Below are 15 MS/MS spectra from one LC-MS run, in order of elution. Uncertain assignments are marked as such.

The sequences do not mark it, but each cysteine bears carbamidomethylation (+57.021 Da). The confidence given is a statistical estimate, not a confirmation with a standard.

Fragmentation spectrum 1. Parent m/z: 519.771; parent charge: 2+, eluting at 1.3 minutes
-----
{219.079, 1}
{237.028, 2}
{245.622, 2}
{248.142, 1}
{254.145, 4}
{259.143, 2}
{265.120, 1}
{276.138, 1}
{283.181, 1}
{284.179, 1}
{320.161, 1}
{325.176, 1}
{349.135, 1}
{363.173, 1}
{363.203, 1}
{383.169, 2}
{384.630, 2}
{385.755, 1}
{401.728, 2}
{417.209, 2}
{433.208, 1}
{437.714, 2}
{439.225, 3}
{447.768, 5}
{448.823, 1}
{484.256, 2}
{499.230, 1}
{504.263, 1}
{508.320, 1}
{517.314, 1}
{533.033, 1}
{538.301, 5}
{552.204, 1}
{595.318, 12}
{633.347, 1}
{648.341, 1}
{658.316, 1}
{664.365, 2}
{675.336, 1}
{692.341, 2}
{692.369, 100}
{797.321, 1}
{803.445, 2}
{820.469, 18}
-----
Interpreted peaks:
439.225 → y(3) +YTR
538.301 → y(4) +V
595.318 → y(5) +G
692.369 → y(6) +P
820.469 → y(7) +K
484.256 → y(8)^2 +M(+15.99)
219.079 → b(2) +AM(+15.99)
259.143 → y(2)-NH3
675.336 → y(6)-NH3
803.445 → y(7)-NH3
401.728 → y(7)-H2O^2
248.142 → M(+15.99)K-CO internal
276.138 → M(+15.99)K internal
320.161 → GVY internal
417.209 → PGVY internal
Leading candidate: AM(+15.99)KPGVYTR
Confidence: 0.95

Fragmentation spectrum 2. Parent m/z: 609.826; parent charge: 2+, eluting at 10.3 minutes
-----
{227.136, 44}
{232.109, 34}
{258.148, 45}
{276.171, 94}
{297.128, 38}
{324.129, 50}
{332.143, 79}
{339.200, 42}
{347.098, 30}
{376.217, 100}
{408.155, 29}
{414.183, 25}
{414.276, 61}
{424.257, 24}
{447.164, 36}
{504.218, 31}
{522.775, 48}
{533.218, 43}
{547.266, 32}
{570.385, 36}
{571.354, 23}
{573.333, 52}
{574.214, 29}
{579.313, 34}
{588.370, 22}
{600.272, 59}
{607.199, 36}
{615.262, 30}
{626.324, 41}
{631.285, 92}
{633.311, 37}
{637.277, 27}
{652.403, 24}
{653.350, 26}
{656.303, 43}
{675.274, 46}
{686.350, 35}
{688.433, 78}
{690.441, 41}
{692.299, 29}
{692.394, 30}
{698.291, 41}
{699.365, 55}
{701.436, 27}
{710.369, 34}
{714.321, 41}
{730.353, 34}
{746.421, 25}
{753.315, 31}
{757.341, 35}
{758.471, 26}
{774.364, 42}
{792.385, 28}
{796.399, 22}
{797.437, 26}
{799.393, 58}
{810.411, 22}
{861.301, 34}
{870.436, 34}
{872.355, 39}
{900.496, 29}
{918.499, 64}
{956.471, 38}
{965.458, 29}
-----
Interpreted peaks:
376.217 → y(3) +TQK
588.370 → y(5) +VI
758.471 → y(7) +AV
918.499 → y(8) +C
631.285 → b(6)
730.353 → b(7) +V
258.148 → y(2)-NH3
900.496 → y(8)-H2O
Leading candidate: GKDCAVVITQK
Confidence: 0.75

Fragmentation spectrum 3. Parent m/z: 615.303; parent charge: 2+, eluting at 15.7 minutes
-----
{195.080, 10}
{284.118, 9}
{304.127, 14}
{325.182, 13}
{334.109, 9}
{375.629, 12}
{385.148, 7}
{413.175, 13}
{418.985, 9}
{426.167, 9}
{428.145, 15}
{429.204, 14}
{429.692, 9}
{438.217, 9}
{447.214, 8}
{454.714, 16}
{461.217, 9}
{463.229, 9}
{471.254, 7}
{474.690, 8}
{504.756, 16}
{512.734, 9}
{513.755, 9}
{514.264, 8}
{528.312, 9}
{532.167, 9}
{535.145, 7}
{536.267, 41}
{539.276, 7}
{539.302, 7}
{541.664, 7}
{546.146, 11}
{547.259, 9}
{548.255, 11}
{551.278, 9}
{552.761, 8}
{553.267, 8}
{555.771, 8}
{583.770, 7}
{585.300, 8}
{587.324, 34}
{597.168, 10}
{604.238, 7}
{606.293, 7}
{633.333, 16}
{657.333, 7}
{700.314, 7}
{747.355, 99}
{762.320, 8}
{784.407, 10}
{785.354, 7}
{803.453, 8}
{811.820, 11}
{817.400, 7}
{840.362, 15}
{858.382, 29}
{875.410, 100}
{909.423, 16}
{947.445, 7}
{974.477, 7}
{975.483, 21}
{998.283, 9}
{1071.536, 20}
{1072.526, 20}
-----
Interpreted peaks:
587.324 → y(5)
747.355 → y(6) +C
875.410 → y(7) +Q
438.217 → y(7)^2
974.477 → y(8) +V
1071.536 → y(9) +P
536.267 → y(9)^2
700.314 → b(7)
858.382 → y(7)-NH3
429.692 → y(7)-NH3^2
606.293 → precursor-H2O^2
Leading candidate: GTPVQCGQNIR
Confidence: 0.95

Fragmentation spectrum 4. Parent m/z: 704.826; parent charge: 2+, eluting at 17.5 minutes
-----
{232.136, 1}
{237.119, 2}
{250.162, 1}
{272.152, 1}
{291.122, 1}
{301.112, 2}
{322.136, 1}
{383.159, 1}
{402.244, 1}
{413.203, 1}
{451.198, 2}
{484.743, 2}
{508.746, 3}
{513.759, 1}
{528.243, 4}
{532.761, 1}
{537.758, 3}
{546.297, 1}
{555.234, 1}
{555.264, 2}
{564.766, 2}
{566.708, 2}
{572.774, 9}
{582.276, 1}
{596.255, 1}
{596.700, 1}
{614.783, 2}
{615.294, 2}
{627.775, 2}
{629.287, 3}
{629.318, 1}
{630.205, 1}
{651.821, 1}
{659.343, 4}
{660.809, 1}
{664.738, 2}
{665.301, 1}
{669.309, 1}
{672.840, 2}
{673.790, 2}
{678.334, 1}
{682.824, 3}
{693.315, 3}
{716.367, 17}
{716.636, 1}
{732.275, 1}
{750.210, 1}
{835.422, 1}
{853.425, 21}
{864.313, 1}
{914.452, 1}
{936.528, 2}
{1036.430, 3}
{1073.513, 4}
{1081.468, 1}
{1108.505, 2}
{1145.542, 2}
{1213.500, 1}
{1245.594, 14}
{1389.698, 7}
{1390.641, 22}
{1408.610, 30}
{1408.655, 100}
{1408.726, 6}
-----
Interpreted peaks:
232.136 → y(2) +GR
659.343 → y(6)
716.367 → y(7) +G
853.425 → y(8) +H
508.746 → y(9)^2 +Y
1073.513 → y(10) +G
572.774 → y(11)^2 +A
1245.594 → y(12) +T
835.422 → y(8)-H2O
614.783 → y(12)-NH3^2
237.119 → a(2)
1408.655 → precursor
301.112 → GNE internal
Leading candidate: YTAGYHGNEALGR
Confidence: 0.90

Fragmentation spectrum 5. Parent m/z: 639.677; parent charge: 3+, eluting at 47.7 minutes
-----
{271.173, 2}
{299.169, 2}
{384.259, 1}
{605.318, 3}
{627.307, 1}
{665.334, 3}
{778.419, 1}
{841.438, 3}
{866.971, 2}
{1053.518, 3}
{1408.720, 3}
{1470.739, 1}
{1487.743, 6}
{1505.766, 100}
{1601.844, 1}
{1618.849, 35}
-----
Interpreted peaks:
627.307 → y(5)
841.438 → y(7) +IT
1053.518 → y(9) +PD
605.318 → y(10)^2 +R
1408.720 → y(12) +AQ
1505.766 → y(13) +P
1618.849 → y(14) +L
299.169 → b(4)
1487.743 → y(13)-H2O
271.173 → a(4)
665.334 → PAQRPD internal
Leading candidate: GGAILPAQRPDITTTYSR
Confidence: 0.90

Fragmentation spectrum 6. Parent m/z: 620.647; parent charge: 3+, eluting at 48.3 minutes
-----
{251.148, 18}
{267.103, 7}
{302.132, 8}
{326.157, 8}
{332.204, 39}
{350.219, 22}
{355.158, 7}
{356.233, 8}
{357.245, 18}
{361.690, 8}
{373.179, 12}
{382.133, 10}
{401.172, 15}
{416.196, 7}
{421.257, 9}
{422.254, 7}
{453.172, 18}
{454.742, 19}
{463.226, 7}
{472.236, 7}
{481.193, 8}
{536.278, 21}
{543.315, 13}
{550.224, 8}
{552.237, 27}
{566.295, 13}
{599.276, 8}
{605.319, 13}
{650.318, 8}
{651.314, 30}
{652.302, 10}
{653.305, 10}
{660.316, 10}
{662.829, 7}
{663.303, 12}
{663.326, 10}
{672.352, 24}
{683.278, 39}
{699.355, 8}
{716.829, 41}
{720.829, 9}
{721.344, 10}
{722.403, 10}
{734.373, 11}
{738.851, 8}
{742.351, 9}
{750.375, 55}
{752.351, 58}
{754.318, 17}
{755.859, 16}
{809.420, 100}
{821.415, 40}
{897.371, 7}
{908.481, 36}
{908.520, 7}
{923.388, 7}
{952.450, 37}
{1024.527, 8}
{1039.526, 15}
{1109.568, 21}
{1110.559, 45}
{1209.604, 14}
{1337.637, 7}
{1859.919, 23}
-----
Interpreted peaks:
357.245 → y(3) +PLK
543.315 → y(5) +DA
663.326 → y(12)^2
755.859 → y(14)^2 +AN
251.148 → b(2) +HL
350.219 → b(3) +V
421.257 → b(4) +A
716.829 → b(13)^2
752.351 → b(14)^2 +A
332.204 → b(3)-H2O
650.318 → b(12)-H2O^2
Leading candidate: HLVANNVAM(+15.99)VHDDAPLK
Confidence: 0.35

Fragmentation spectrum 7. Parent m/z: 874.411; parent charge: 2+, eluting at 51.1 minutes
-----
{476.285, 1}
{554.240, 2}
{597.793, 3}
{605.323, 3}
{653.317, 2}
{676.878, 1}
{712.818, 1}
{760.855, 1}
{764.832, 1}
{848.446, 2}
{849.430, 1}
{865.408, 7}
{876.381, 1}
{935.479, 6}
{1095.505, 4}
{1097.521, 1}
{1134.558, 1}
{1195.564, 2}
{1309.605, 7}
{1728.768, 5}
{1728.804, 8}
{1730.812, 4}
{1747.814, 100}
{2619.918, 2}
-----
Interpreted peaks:
476.285 → y(4)
605.323 → y(5) +E
848.446 → y(7) +KD
935.479 → y(8) +S
1095.505 → y(9) +C
597.793 → y(10)^2 +V
1309.605 → y(11) +D
712.818 → y(12)^2 +D
554.240 → b(5)
653.317 → b(6) +V
865.408 → precursor-H2O^2
1747.814 → precursor
Leading candidate: (-17.03)-QLVDDVCSKDETLSR
Confidence: 0.99

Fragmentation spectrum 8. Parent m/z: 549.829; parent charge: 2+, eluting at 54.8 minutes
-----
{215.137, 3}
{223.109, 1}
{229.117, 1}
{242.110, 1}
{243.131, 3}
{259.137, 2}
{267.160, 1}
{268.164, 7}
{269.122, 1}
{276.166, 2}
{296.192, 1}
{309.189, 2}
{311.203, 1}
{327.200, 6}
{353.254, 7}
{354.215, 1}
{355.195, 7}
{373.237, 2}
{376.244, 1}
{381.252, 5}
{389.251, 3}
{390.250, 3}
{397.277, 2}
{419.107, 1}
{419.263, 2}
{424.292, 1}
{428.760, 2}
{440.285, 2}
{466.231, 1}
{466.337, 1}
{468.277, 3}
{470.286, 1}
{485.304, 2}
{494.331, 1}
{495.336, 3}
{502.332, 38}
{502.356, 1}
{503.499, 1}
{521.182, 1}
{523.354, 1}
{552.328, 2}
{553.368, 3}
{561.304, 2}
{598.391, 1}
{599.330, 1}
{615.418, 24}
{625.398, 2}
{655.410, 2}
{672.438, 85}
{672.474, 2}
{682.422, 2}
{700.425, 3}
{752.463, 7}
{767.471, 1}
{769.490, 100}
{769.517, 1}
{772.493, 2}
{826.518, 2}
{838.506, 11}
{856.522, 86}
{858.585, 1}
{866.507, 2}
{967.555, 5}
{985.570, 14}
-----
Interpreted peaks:
276.166 → y(2) +TR
389.251 → y(3) +L
502.332 → y(4) +I
615.418 → y(5) +L
672.438 → y(6) +G
769.490 → y(7) +P
856.522 → y(8) +S
428.760 → y(8)^2
985.570 → y(9) +E
243.131 → b(2) +LE
259.137 → y(2)-NH3
485.304 → y(4)-NH3
598.391 → y(5)-NH3
655.410 → y(6)-NH3
752.463 → y(7)-NH3
376.244 → y(7)-H2O^2
838.506 → y(8)-H2O
967.555 → y(9)-H2O
466.231 → b(5)-H2O
215.137 → a(2)
242.110 → SPG internal
268.164 → PGL internal
355.195 → SPGL internal
397.277 → GLIL internal
494.331 → PGLIL internal
Leading candidate: LESPGLILTR
Confidence: 0.99

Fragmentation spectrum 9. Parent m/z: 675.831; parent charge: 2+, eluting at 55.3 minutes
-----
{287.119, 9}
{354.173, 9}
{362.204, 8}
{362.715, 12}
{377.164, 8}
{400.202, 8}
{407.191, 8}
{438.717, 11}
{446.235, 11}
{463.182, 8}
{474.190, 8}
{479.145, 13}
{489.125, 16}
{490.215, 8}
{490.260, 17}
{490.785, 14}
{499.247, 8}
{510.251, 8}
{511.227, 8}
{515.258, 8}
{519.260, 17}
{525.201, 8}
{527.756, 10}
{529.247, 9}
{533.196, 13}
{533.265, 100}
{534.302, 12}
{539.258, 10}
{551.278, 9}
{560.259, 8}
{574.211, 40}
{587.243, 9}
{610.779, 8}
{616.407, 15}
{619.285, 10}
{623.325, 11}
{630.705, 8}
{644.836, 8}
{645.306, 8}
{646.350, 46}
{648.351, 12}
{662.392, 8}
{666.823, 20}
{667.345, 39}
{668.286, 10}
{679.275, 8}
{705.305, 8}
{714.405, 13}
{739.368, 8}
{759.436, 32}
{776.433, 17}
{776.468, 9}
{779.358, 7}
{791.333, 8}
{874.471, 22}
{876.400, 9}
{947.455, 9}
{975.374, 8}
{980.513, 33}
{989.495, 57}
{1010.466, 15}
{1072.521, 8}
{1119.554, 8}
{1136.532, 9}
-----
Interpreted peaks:
446.235 → y(4)
533.265 → y(5) +S
646.350 → y(6) +L
759.436 → y(7) +L
874.471 → y(8) +D
989.495 → y(9) +D
1136.532 → y(10) +M(+15.99)
619.285 → y(11)^2 +T
705.305 → b(6)
515.258 → y(5)-H2O
1072.521 → y(10)-CH4SO
560.259 → y(10)-NH3^2
610.779 → y(11)-NH3^2
574.211 → b(5)-H2O
666.823 → precursor-H2O^2
479.145 → TM(+15.99)DD internal
Leading candidate: LTM(+15.99)DDLLSGVDR
Confidence: 0.99

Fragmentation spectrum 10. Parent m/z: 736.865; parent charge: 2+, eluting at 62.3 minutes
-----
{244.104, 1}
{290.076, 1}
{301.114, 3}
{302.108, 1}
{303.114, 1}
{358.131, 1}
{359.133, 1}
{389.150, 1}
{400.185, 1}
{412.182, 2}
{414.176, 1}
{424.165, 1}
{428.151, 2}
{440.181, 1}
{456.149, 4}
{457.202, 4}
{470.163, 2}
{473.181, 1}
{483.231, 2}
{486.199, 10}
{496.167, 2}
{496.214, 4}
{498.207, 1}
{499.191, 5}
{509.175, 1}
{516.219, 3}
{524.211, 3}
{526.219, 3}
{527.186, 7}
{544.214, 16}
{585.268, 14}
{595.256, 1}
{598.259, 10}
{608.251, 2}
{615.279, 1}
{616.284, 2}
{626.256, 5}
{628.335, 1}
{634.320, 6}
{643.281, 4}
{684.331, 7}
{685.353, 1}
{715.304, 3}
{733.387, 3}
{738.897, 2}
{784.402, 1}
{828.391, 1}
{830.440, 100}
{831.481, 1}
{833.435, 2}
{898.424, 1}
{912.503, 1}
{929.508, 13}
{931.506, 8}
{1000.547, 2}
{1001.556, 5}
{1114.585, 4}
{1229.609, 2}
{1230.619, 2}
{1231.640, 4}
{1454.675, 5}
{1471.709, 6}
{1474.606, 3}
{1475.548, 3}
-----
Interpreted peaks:
634.320 → y(5)
733.387 → y(6) +V
830.440 → y(7) +P
929.508 → y(8) +V
1000.547 → y(9) +A
1114.585 → y(10) +N
1229.609 → y(11) +D
244.104 → b(2) +GW
359.133 → b(3) +D
544.214 → b(5) +NA
643.281 → b(6) +V
456.149 → b(4)-NH3
527.186 → b(5)-NH3
626.256 → b(6)-NH3
516.219 → a(5)
290.076 → CE internal
301.114 → DNA internal
389.150 → VCE internal
486.199 → PVCE internal
585.268 → PVCEV internal
684.331 → PVCEVV internal
1230.619 → y(11) iso1
Leading candidate: GWDNAVPVCEVVK
Confidence: 0.98

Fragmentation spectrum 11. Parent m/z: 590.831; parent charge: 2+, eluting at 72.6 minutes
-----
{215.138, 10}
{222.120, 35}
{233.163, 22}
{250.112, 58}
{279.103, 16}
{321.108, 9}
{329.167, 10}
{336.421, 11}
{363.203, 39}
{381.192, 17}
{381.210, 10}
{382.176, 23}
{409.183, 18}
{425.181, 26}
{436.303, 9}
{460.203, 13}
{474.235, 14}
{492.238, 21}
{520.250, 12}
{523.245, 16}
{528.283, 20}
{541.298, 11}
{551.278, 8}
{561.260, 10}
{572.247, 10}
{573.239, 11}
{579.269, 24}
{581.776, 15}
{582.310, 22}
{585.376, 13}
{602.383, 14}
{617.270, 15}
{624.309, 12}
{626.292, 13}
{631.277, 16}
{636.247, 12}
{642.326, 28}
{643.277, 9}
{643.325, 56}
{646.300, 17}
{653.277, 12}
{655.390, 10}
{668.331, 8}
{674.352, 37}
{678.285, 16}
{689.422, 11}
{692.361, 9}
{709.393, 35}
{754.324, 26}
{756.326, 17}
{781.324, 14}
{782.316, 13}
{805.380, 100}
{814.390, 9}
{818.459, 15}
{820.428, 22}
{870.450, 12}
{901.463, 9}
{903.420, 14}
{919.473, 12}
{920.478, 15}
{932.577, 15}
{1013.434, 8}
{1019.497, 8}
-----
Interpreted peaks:
602.383 → y(6)
689.422 → y(7) +S
818.459 → y(8) +E
363.203 → b(3) +SFK
492.238 → b(4) +E
579.269 → b(5) +S
474.235 → b(4)-H2O
561.260 → b(5)-H2O
551.278 → a(5)
582.310 → precursor-NH3^2
Leading candidate: SFKESGSIVVK
Confidence: 0.30

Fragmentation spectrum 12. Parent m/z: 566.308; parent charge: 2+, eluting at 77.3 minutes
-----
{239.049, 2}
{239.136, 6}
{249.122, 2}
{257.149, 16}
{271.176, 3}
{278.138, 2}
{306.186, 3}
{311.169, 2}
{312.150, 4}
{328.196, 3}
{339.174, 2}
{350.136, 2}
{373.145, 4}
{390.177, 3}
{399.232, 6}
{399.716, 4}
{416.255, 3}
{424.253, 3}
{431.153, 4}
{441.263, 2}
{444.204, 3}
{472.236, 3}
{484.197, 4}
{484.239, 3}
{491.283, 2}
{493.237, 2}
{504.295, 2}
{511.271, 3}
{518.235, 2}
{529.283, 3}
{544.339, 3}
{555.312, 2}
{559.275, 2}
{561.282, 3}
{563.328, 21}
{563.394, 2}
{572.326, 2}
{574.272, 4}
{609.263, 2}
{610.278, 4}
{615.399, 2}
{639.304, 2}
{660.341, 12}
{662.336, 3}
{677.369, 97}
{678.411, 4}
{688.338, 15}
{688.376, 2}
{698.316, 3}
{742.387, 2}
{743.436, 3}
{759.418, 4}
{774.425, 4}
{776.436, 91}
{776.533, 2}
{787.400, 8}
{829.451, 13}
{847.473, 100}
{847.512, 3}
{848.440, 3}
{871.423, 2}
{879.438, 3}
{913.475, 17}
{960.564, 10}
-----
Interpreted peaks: -
Leading candidate: unidentified

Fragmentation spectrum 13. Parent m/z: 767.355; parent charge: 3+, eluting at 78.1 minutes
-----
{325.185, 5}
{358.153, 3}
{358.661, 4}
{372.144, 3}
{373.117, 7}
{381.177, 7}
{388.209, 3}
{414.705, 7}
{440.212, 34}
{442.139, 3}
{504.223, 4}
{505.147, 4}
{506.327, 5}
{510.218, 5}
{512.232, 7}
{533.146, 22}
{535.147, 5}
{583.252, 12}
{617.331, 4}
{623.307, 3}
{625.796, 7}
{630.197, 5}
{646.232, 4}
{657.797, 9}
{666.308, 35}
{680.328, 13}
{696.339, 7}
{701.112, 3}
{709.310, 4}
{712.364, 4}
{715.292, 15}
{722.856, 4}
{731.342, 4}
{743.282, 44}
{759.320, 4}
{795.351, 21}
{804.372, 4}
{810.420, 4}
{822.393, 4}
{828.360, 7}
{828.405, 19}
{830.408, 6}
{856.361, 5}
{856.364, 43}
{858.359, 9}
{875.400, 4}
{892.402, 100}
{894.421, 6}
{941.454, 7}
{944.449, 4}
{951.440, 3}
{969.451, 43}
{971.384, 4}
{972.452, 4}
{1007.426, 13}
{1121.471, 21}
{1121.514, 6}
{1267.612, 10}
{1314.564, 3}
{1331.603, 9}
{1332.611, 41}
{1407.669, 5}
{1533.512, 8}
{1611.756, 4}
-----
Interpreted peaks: -
Leading candidate: none found

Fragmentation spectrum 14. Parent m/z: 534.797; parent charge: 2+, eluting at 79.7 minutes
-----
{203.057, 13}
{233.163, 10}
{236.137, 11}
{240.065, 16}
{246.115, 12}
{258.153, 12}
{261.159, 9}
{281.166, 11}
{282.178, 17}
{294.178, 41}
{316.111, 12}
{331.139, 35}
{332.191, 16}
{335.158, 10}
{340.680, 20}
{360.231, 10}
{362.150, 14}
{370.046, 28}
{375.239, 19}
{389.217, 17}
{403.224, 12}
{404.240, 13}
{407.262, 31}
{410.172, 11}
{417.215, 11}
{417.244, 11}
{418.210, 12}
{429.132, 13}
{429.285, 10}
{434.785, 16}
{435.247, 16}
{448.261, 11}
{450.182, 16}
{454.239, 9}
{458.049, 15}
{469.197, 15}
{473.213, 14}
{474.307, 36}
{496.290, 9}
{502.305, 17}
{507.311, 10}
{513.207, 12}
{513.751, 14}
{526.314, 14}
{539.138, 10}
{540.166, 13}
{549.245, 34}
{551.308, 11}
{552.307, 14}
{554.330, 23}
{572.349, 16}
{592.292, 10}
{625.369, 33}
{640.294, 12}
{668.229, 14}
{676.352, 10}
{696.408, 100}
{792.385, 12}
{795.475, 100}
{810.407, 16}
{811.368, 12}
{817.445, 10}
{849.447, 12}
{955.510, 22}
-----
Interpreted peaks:
294.178 → y(2) +FK
407.262 → y(3) +L
554.330 → y(4) +F
625.369 → y(5) +A
696.408 → y(6) +A
795.475 → y(7) +V
955.510 → y(8) +C
389.217 → VAAF internal
Leading candidate: LCVAAFLFK
Confidence: 0.99

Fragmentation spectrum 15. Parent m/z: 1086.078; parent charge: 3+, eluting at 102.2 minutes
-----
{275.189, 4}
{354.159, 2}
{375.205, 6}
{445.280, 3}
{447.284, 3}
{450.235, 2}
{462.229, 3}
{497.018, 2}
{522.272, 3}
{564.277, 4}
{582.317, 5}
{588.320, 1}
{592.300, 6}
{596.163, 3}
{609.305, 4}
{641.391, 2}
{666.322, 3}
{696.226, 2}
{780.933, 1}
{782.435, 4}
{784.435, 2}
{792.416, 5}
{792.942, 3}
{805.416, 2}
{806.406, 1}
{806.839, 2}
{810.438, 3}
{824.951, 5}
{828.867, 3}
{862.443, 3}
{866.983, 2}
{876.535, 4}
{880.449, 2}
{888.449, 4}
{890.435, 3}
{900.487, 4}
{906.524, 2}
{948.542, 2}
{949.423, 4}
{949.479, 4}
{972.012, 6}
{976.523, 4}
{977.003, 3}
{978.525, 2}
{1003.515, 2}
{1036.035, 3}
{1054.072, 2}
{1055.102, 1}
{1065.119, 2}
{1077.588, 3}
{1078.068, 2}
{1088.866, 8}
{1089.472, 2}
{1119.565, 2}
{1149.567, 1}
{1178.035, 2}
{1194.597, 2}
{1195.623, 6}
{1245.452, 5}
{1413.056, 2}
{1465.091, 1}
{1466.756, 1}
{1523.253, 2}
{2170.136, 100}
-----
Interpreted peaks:
522.272 → y(4)
609.305 → y(5) +S
666.322 → y(6) +G
1413.056 → y(25)^2
Leading candidate: VCDGELDCGFADDSDEADCVSLCGSAEFR
Confidence: 0.60

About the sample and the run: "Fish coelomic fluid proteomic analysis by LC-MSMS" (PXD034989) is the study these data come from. Enzyme used for proteolysis: trypsin. Mass spectrometer: timsTOF Pro.